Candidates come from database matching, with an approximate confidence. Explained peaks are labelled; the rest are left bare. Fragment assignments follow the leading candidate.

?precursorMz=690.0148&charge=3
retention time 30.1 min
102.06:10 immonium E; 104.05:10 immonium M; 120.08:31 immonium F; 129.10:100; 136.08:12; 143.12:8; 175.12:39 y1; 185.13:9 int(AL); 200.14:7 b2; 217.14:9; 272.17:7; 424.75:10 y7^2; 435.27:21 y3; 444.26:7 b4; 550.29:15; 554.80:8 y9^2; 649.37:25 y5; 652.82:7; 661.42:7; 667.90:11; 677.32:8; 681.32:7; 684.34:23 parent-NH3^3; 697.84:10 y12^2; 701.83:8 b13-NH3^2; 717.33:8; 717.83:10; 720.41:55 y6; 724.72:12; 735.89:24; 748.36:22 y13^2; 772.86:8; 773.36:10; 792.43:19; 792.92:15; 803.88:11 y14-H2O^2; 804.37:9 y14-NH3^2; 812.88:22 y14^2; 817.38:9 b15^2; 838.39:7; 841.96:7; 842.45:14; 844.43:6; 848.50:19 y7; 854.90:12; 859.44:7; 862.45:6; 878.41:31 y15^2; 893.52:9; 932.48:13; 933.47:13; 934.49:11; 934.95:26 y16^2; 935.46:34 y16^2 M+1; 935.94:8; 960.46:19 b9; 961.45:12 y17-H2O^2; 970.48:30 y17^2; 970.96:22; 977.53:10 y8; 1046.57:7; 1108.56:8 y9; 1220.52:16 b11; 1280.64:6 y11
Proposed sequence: KALMETNGDMEKAVDFLR
Confidence: 99%
Modified residues: none
Chemical formula: C88H146N24O29S2
Monoisotopic mass: 2067.0129 Da
Error: +4.7 ppm
Share of listed intensity explained: 56%
Backbone bonds with an ion: 14 of 17
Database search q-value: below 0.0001
Source protein: Elongation factor Ts (tsf, A0A1M6B2X9)
Protein positions: 25-42
Residues the ladder does not order: G8-D9, V14-D15, F16-L17

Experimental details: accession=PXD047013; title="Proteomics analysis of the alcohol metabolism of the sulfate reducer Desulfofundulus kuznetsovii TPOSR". The origin of the sample is Desulfofundulus sp. TPOSR. Conditions of this sample: strain: TPOSR (DSM 110707); genome: GCF_011393055.1; material: cells; treatment: lactate (20 mM) as electron donor; time: mid-exponential phase. Enzymatic digestion was performed using trypsin. MS instrument: Orbitrap Exploris 480 | fragmentation: HCD.